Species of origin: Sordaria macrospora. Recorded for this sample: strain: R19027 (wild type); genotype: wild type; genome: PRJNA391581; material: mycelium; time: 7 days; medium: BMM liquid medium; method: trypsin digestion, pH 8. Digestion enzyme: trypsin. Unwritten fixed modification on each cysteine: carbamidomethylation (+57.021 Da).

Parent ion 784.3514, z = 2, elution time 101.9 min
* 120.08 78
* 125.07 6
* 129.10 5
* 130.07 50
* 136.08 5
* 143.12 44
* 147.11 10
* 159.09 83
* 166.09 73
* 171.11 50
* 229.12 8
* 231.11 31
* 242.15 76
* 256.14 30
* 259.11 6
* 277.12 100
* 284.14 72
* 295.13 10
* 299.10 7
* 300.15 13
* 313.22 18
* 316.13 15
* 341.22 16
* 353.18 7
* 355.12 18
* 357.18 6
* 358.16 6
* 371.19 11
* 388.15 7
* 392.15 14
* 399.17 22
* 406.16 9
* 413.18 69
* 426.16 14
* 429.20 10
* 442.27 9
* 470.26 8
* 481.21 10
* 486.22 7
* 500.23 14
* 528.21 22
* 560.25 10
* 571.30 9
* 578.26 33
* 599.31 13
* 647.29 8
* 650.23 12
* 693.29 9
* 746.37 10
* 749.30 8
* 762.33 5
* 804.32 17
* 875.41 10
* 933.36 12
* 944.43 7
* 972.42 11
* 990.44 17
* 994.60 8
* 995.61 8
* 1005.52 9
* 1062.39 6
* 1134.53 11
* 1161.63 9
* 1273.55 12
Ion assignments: 120.08 = immonium F, 143.12 = a_2, 159.09 = immonium W, 166.09 = y_1, 171.11 = b_2, 229.12 = internal-VE, 242.15 = b_3, 256.14 = internal-PW-CO, 277.12 = y_2-H2O, 284.14 = internal-PW, 295.13 = y_2, 300.15 = internal-AVE, 313.22 = a_4, 316.13 = internal-WE, 341.22 = b_4, 358.16 = internal-VEE, 388.15 = internal-EEF-H2O, 392.15 = internal-FED, 399.17 = internal-DPW, 406.16 = internal-EEF, 413.18 = internal-PWE, 442.27 = a_5, 470.26 = b_5, 481.21 = y_3, 528.21 = internal-EDPW, 560.25 = y_4-H2O, 571.30 = a_6, 578.26 = y_4, 599.31 = b_6, 693.29 = y_5, 746.37 = b_7, 804.32 = y_6-H2O, 875.41 = b_8, 972.42 = b_9-H2O, 990.44 = b_9
Leading candidate: GIAVEEFEDPWEF
Match probability: 0.99
Competing matches: n/a
Mods: none
Elemental formula: C74H98N14O24
Calculated monoisotopic mass: 1566.6878 Da
Precursor error: +0.3 ppm
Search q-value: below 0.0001
Organism: Sordaria macrospora